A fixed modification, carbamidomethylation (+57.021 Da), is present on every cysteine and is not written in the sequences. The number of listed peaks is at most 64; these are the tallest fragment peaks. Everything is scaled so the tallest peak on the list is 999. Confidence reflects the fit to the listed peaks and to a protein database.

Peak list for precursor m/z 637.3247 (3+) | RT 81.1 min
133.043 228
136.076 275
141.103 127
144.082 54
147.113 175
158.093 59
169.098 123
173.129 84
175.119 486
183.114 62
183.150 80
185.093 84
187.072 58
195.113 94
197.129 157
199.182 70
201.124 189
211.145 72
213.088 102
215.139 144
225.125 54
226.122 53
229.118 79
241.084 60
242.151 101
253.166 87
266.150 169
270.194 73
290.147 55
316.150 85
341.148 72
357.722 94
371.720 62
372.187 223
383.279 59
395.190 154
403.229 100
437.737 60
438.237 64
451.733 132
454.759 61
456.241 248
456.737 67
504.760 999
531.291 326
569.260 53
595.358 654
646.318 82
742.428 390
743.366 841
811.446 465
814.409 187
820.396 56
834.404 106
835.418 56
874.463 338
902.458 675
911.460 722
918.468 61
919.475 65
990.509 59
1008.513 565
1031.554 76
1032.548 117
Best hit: LRIPDFCPPAPDQIDR
Chance of being right: 99%
Competing matches: -
Calculated monoisotopic mass: 1908.9516 Da; Precursor error: +0.3 ppm; Matched intensity: 76%; Cleavages seen: 13 of 15; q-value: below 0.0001; Species: Homo sapiens; Neutral mass: 1908.952 Da; Order not fixed by the main ion series: L1-R2, P4-D5
Peak identities:
133.043 228 Imm-C(cam)
136.076 275 unassigned
141.103 127 PA-CO internal
144.082 54 unassigned
147.113 175 unassigned
158.093 59 y1-NH3
169.098 123 PA internal
173.129 84 unassigned
175.119 486 y1
183.114 62 unassigned
183.150 80 IP-CO internal
185.093 84 PD-CO internal
187.072 58 unassigned
195.113 94 PP internal
197.129 157 unassigned
199.182 70 unassigned
201.124 189 ID-CO internal
211.145 72 IP internal
213.088 102 PD internal
215.139 144 unassigned
225.125 54 unassigned
226.122 53 unassigned
229.118 79 ID internal
241.084 60 unassigned
242.151 101 QI internal
253.166 87 b2-NH3
266.150 169 y4 2+
270.194 73 b2
290.147 55 y2
316.150 85 unassigned
341.148 72 PDQ internal
357.722 94 unassigned
371.720 62 b6 2+
372.187 223 y6 2+
383.279 59 b3
395.190 154 unassigned
403.229 100 y3
437.737 60 unassigned
438.237 64 unassigned
451.733 132 b7 2+
454.759 61 unassigned
456.241 248 y8 2+
456.737 67 unassigned
504.760 999 y9 2+
531.291 326 y4
569.260 53 PDQID internal
595.358 654 b5
646.318 82 y5
742.428 390 b6
743.366 841 y6
811.446 465 unassigned
814.409 187 y7
820.396 56 unassigned
834.404 106 unassigned
835.418 56 unassigned
874.463 338 a7
902.458 675 b7
911.460 722 y8
918.468 61 unassigned
919.475 65 unassigned
990.509 59 y9-H2O
1008.513 565 y9
1031.554 76 unassigned
1032.548 117 unassigned

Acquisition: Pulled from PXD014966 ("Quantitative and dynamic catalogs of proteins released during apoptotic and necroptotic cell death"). The biological source of the sample is Homo sapiens. Experimental condition: time: 7 h; method: label-free. Proteins were subjected to digestion with trypsin. Peptide fragmentation: HCD.